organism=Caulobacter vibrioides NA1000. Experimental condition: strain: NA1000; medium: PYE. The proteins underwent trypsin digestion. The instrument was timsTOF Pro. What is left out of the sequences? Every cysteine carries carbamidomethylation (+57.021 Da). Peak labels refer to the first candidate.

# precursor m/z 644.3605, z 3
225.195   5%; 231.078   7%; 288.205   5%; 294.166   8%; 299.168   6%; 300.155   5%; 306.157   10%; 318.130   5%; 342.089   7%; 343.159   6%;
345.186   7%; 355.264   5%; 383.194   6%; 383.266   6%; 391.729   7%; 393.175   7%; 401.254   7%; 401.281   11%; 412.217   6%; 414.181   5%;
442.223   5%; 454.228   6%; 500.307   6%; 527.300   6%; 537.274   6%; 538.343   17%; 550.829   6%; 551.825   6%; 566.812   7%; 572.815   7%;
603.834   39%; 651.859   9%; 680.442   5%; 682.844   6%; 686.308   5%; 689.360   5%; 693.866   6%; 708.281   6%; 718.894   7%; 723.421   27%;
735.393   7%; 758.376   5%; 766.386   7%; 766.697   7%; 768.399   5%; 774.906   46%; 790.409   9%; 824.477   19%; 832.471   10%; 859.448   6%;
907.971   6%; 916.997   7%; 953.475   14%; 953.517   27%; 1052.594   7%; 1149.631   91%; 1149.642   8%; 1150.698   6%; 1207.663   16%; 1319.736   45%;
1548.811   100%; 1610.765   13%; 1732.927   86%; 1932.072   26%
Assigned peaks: 288.205 -> y2+ +LR | 401.281 -> y3+ +L | 538.343 -> y4+ +H | 723.421 -> y6+ +NA | 824.477 -> y7+ +T | 953.517 -> y8+ +E | 1052.594 -> y9+ +V | 1149.642 -> y10+ +P | 603.834 -> y11++ +G | 1319.736 -> y12+ +L | 1548.811 -> y14+ +ND | 774.906 -> y14++ | 1732.927 -> y16+ +AI | 383.266 -> b4+ | 566.812 -> y10-NH3++ | 651.859 -> y12-NH3++ | 766.386 -> y14-NH3++ | 343.159 -> internal IND | 383.194 -> internal DLGP
Peptide candidates:
1. VVAINDLGPVETNAHLLR [confident, 99%]
Modifications: none
Theoretical neutral mass: 1930.0636 Da
Share of listed intensity explained: 54%
Bonds covered: 12 of 17
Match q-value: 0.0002
Cleavage: one end was not made by the enzyme